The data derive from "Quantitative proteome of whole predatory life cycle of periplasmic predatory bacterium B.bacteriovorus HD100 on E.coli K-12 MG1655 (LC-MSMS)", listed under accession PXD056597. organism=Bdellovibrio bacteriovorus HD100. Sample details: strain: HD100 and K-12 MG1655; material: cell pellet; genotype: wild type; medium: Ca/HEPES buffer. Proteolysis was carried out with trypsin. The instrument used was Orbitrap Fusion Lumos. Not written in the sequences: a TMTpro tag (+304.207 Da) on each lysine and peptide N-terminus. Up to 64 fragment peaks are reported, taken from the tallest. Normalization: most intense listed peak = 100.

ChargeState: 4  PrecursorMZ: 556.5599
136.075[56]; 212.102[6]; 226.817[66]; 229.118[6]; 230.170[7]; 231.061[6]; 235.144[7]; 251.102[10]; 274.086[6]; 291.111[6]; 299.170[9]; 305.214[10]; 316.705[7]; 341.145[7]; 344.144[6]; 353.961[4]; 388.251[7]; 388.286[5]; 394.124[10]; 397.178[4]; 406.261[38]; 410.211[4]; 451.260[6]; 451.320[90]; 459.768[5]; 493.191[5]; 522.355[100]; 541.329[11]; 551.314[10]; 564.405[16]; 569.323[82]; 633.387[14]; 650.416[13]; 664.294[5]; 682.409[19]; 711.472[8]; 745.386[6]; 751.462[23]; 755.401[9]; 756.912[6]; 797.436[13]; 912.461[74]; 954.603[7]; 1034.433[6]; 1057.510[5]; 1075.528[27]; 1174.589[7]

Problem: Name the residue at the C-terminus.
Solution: Lysine, i.e. K.

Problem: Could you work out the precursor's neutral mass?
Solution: 2222.210 Da, found by subtracting 1.00728 from the m/z and multiplying the difference by 4.

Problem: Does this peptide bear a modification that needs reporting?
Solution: None.

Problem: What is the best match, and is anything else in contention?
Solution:
1. TYLDDYVIGQTQAK, probability 0.99

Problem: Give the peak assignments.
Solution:
136.08 imm(Y)
229.12 int LD
231.06 int DD
299.17 int IGQ
305.21 intact tag
344.14 int LDD
394.12 int DDY
406.26 b(1)
451.32 y(1)
459.77 y(6)-H2O^2
493.19 int DDYV
522.36 y(2)
541.33 a(2)
551.31 b(2)-H2O
569.32 b(2)
633.39 y(3)-NH3
650.42 y(3)
682.41 b(3)
751.46 y(4)
797.44 b(4)
912.46 b(5)
1057.51 b(6)-H2O
1075.53 b(6)
1174.59 b(7)

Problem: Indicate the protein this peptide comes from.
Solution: ATP-dependent Clp protease ATP-binding subunit ClpX (clpX, Q6MH12), residues 69 to 82.

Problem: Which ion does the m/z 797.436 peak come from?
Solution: m/z 797.436 corresponds to b(4), i.e. the first 4 residues (TYLD), charge 1+.